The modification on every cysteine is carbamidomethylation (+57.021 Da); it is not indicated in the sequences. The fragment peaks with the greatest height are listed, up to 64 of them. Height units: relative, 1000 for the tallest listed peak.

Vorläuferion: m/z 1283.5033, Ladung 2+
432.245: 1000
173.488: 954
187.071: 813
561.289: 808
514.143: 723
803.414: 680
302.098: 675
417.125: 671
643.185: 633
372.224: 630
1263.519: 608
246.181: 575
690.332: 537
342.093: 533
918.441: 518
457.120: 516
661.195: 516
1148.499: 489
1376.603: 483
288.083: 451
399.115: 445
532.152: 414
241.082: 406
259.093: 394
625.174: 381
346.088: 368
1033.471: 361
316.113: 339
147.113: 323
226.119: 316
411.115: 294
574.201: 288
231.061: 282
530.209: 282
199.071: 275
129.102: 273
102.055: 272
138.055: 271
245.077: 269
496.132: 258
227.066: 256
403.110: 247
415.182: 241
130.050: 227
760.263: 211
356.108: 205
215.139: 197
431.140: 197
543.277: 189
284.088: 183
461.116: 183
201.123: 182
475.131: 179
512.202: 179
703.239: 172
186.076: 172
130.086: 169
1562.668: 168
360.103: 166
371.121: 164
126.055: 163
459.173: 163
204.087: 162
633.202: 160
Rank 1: EDDDGEIDDGEIDDDDLEEGEVK [very high, 99%]
Monoisotopic mass: 2564.9886 Da; Precursor error: +1.4 ppm; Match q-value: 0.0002; Protein: Zinc finger CCCH domain-containing protein 18 (ZC3H18, Q86VM9); Protein positions: 189-211
Peak annotations:
a1 102.055
y1-H2O 129.102
y1-NH3 130.086
y1 147.113
int GE 187.071
b2-H2O 227.066
int DD 231.061
int EE-H2O 241.082
b2 245.077
y2 246.181
int EE 259.093
int DGE-H2O 284.088
int DDG 288.083
int DGE 302.098
int EEG 316.113
b3-H2O 342.093
int DDD 346.088
b3 360.103
int DDDG 403.110
int DGEI 415.182
int DDGE 417.125
y4 432.245
b4-H2O 457.120
int IDDD 459.173
int DDDD 461.116
b4 475.131
b5-H2O 514.143
b5 532.152
y5-H2O 543.277
y5 561.289
a6 633.202
b6-H2O 643.185
b6 661.195
y6 690.332
y7 803.414
y8 918.441
y9 1033.471
y10 1148.499
y11 1263.519
y12 1376.603
y14 1562.668

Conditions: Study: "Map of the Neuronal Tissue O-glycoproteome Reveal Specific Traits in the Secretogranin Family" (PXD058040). Sample organism: Homo sapiens. The sample: strain: SH-SY5Y; material: conditioned culture medium (secretome); genotype: wild type; medium: serum-free RPMI. The peptides result from digestion with trypsin. Recorded with HCD fragmentation (instrument: Orbitrap Fusion).